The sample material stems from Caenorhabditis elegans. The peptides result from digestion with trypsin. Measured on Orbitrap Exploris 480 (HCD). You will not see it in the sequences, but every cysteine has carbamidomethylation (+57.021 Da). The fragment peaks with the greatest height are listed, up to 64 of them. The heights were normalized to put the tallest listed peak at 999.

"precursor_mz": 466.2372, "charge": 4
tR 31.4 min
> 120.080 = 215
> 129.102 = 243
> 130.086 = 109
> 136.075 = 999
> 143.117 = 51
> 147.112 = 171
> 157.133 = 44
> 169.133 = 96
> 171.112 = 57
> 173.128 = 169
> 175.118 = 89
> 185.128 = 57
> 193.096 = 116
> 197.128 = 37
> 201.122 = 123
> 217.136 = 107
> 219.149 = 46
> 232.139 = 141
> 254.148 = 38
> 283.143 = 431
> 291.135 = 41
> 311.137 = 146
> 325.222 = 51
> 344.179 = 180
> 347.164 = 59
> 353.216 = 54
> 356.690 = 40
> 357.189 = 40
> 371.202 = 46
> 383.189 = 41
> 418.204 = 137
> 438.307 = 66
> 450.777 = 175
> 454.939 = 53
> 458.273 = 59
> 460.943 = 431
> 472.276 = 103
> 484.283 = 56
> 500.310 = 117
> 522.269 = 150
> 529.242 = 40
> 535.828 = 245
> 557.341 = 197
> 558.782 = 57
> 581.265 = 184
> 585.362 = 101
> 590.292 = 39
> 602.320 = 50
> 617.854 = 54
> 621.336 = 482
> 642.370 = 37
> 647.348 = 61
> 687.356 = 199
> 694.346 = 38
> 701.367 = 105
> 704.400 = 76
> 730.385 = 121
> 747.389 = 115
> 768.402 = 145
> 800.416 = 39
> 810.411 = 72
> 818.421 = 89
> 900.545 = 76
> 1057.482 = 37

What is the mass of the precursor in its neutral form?
(m/z − 1.00728) × 4 = 1860.920 Da.

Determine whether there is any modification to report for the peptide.
No, nothing to report.

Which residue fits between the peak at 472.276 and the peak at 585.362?
A residue mass of 113.084, that of leucine or isoleucine (L/I), matches the observed gap of 113.086.

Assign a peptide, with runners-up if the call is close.
KITEIGYSCYYIHSK (prob. 90%)

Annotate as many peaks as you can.
y1 +K at 147.112, y3 +HS at 371.202, y4 +I at 484.283, y5 +Y at 647.348, y6 +Y at 810.411, y8 +SC at 1057.482, y8 2+ at 529.242, b4 at 472.276, b5 +I at 585.362, b6 +G at 642.370, y1-H2O at 129.102, y1-NH3 at 130.086, b3-H2O at 325.222, int ITE at 344.179, immonium Y at 136.075

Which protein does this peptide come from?
ATP-dependent RNA helicase cgh-1 (cgh-1, Q95YF3), residues 299 to 313.

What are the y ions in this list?
y1, y3, y4, y5, y6 and y8.